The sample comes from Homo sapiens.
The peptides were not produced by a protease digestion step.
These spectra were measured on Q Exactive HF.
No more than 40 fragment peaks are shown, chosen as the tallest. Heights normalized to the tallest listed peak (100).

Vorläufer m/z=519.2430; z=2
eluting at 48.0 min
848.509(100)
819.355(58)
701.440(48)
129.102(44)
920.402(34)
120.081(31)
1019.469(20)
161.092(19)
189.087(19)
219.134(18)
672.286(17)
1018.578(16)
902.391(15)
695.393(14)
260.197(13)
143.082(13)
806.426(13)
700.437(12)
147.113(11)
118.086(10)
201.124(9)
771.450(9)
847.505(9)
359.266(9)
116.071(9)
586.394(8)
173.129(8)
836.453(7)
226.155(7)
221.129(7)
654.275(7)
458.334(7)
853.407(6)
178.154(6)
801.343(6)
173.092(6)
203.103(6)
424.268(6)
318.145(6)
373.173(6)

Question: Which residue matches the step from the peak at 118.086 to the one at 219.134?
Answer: gap=101.048; residue=threonine (T); residue mass=101.048

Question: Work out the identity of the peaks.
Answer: 118.086 = y1, 219.134 = y2, 373.173 = b3, 672.286 = b6, 819.355 = b7, 920.402 = b8, 201.124 = y2-H2O, 654.275 = b6-H2O, 801.343 = b7-H2O, 902.391 = b8-H2O, 120.081 = F immonium

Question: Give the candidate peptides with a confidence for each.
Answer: KEDPDSFTV [0.99]
Likely also present: STFNQVVLK (2+), giving 147.113 = y1, 189.087 = b2, 260.197 = y2, 359.266 = y3, 458.334 = y4, 586.394 = y5, 700.437 = y6, 847.505 = y7